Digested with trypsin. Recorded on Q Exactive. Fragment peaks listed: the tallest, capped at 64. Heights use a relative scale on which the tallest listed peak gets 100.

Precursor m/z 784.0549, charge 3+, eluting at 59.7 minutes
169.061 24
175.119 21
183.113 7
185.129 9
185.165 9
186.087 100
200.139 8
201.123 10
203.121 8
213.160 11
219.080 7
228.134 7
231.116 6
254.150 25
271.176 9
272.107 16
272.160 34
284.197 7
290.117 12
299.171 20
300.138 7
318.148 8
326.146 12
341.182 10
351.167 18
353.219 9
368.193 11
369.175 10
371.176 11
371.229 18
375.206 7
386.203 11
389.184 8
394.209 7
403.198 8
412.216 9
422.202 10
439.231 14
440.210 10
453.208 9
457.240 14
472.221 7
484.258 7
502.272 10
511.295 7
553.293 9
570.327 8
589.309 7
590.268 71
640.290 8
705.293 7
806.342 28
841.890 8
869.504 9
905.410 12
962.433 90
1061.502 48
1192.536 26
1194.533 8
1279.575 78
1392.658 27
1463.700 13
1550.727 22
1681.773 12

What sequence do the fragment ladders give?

From precursor m/z 784.0549 and charge 3+, the neutral mass comes to 2349.143 Da.

For the y series, read from the C-terminus and start from water plus a proton (19.018):
y1 175.119: +156.101 = R
y3 453.208: +278.089 = possibly D + Y, or F + M, or M + M(+15.99)
y4 590.268: +137.060 = H
y5 705.293: +115.025 = D
y6 806.342: +101.049 = T
y7 905.410: +99.068 = V
y8 962.433: +57.023 = G
y9 1061.502: +99.069 = V
y10 1192.536: +131.034 = M
y11 1279.575: +87.039 = S
y12 1392.658: +113.083 = L/I
y13 1463.700: +71.042 = A
y14 1550.727: +87.027 = S
y15 1681.773: +131.046 = M
Step from the final y ion to the whole peptide (MH+): 668.38 = an open gap

Reading from the N-terminal end, the b series starts at a proton (1.007):
b2 186.087: +185.080 = possibly A + N, or G + Q
b3 299.171: +113.084 = L/I
b4 386.203: +87.032 = S
b5 457.240: +71.037 = A
b6 570.327: +113.087 = L/I

Given the precursor mass, the b ion at 570.327 and the y ion at 1681.773 break bonds that are 99.06 apart: V

The steps fix {185.080}LSALVMSALSMVGVTDH{278.089}R, where a mass stands for residues that they leave open. L is written for L/I.

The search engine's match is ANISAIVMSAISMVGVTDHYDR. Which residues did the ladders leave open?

AN accounts for the 185.080 gap (calc. 185.080).
YD accounts for the 278.089 gap (calc. 278.090).
Calculated mass 2349.146 Da; observed 2349.143 Da.

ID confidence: 0.99
Labelled peaks: 169.061 is b2-NH3 | 175.119 is y1 | 183.113 is int. IS-H2O | 185.129 is int. AI | 185.165 is int. IV-CO | 186.087 is b2 | 200.139 is int. NI-CO | 201.123 is int. IS | 203.121 is int. VM-CO | 213.160 is int. IV | 219.080 is int. MS | 228.134 is int. NI | 231.116 is int. VM | 254.150 is int. ISA-H2O | 271.176 is a3 | 272.107 is int. MSA-H2O | 272.160 is int. ISA | 284.197 is int. AIV | 290.117 is int. MSA | 299.171 is b3 | 300.138 is int. VMS-H2O | 318.148 is int. VMS | 368.193 is b4-H2O | 369.175 is b4-NH3 | 371.229 is int. SAIV | 386.203 is b4 | 389.184 is int. VMSA | 403.198 is int. MSAI | 439.231 is b5-H2O | 440.210 is b5-NH3 | 453.208 is y3 | 457.240 is b5 | 553.293 is b6-NH3 | 570.327 is b6 | 590.268 is y4 | 640.290 is y11 2+ | 705.293 is y5 | 806.342 is y6 | 905.410 is y7 | 962.433 is y8 | 1061.502 is y9 | 1192.536 is y10 | 1279.575 is y11 | 1392.658 is y12 | 1463.700 is y13 | 1550.727 is y14 | 1681.773 is y15